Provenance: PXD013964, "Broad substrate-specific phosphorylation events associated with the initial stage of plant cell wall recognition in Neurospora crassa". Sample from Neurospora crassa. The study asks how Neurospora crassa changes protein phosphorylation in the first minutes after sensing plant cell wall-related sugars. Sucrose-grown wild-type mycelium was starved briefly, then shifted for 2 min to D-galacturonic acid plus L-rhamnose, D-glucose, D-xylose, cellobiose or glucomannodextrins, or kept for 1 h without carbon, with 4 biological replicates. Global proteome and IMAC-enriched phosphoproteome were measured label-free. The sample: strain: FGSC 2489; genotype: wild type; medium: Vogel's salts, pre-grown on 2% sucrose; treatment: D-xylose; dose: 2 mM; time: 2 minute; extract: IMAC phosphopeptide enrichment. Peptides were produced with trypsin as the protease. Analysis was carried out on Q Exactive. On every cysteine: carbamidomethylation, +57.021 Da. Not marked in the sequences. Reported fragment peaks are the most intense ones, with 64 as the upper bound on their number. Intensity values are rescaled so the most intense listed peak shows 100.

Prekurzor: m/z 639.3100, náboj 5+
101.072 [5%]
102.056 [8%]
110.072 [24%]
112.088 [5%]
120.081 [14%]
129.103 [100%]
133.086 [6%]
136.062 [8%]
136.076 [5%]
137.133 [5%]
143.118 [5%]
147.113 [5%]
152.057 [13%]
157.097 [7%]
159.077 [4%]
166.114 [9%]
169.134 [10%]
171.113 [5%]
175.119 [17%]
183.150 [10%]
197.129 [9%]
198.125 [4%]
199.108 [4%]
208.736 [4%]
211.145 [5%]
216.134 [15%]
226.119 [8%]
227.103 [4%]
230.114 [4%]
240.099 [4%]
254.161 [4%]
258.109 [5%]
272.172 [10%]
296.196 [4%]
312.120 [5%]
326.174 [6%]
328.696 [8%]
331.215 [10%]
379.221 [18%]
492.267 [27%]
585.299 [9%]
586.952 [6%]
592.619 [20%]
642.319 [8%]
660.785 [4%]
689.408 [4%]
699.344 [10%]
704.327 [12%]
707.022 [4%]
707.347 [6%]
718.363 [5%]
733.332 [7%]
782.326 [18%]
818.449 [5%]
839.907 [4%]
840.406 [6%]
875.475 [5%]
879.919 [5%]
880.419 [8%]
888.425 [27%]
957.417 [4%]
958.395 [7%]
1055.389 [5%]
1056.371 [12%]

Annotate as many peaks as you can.
175.119 -> y1 +R, 166.114 -> y2(2+) +R, 328.696 -> y5(2+) +PVE, 379.221 -> y6(2+) +T, 492.267 -> y8(2+) +PE, 585.299 -> y10(2+) +GE, 642.319 -> y11(2+) +N, 699.344 -> y12(2+) +N, 839.907 -> y15(2+) +SGH, 888.425 -> y16(2+) +P, 592.619 -> y16(3+), 707.022 -> y20(3+), 840.406 -> y24(3+), 157.097 -> b2 +GV, 879.919 -> y16-17(2+), 226.119 -> b3-98, 689.408 -> b7-98, 818.449 -> b8-98, 875.475 -> b9-98, 129.103 -> a2, 159.077 -> internal-GT, 169.134 -> internal-PV-28, 171.113 -> internal-TP-28, 183.150 -> internal-PI-28, 197.129 -> internal-PV, 198.125 -> internal-SK-18, 199.108 -> internal-TP, 211.145 -> internal-PI, 216.134 -> internal-SK, 227.103 -> internal-EP, 230.114 -> internal-TGA, 254.161 -> internal-PR, 326.174 -> internal-PVE, 102.056 -> immonium E, 110.072 -> immonium H, 112.088 -> immonium R-17, 880.419 -> y16-17(2+)+i

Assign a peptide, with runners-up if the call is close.
GVS(+79.97)PRPIEGTGASKPSGHNNGEPETPVERR
Confidence: 99%

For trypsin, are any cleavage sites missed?
Missed after R29; count 1.